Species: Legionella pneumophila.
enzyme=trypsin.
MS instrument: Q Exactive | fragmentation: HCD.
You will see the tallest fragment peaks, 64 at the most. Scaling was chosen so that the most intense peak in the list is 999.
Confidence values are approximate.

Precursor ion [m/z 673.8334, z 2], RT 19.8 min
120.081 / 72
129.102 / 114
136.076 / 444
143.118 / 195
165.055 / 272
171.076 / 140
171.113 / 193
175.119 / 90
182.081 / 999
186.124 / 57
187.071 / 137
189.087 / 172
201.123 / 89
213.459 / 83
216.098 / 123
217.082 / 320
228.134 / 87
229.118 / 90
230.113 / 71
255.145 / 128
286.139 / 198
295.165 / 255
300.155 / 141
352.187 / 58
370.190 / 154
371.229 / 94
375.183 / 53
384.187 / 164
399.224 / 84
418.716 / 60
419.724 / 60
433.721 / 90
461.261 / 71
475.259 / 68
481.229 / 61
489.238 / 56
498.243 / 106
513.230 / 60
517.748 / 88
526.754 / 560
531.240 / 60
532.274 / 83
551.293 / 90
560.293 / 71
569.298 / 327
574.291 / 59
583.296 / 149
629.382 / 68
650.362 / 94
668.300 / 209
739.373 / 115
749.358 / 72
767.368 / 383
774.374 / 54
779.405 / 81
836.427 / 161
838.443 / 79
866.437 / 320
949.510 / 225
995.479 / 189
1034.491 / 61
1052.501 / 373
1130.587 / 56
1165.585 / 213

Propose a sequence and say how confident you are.
TDGKEHVVEGLY
Posterior probability: 99%

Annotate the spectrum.
182.081: y1
295.165: y2
352.187: y3
481.229: y4
1130.587: y10
217.082: b2
531.240: b5
668.300: b6
767.368: b7
384.187: b7(2+)
866.437: b8
433.721: b8(2+)
995.479: b9
498.243: b9(2+)
1052.501: b10
526.754: b10(2+)
1165.585: b11
583.296: b11(2+)
513.230: b5-H2O
749.358: b7-H2O
375.183: b7-H2O(2+)
489.238: b9-H2O(2+)
1034.491: b10-H2O
517.748: b10-H2O(2+)
574.291: b11-H2O(2+)
189.087: a2
739.373: a7
838.443: a8
143.118: int. GL-CO
171.113: int. GL
186.124: int. GK
187.071: int. EG
201.123: int. VE-CO
229.118: int. VE
286.139: int. VEG
300.155: int. EGL
399.224: int. VEGL
136.076: Y immonium

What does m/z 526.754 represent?
Ion b10(2+) is the peak at m/z 526.754: the first 10 residues (TDGKEHVVEG), charge 2+.